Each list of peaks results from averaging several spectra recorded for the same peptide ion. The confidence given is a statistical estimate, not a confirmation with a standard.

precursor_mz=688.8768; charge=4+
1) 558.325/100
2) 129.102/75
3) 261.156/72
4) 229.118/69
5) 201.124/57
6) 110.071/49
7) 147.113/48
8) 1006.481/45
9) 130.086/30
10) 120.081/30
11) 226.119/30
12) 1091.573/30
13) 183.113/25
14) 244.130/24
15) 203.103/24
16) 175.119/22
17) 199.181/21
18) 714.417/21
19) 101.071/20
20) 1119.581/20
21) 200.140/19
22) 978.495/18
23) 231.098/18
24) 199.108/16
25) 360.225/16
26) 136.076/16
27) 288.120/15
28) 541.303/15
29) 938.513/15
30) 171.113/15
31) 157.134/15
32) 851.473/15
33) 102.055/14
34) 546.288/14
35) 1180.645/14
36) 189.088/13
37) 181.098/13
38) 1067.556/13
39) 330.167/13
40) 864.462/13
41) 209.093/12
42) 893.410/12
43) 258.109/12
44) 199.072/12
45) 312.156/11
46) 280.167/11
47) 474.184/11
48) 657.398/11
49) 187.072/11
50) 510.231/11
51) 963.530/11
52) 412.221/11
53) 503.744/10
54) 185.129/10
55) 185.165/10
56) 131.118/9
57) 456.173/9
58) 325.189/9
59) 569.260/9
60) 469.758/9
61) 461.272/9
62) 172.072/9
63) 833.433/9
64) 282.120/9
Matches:
- IDTEGALLGNIILQVLESHGVPTVNK with a sodium ion in place of a proton (+21.982 Da); the site is not settled: 99%
Source protein: Glycine betaine-binding protein YehZ (yehZ, P33362); Taxon: Escherichia coli
Peaks accounted for:
Imm-Q 101.071
Imm-E 102.055
Imm-H 110.071
y1-H2O 129.102
y1-NH3 130.086
y1 147.113
int. AL-CO 157.134
int. LG 171.113
int. GN 172.072
int. PT-H2O 181.098
int. AL 185.129
int. PT 199.108
a2 201.124
b2 229.118
y2-NH3 244.130
y2 261.156
int. SHG 282.120
b3-H2O 312.156
b3 330.167
y3 360.225
int. PTVN 412.221
y4 461.272
y9++ 469.758
y5-NH3 541.303
y5 558.325
y6 657.398
y7 714.417
y8 851.473
y9 938.513
a10 978.495
b10 1006.481
y10 1067.556
a11 1091.573
b11 1119.581
y11 1180.645

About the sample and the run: Origin (species): Escherichia coli. Fragmentation by HCD.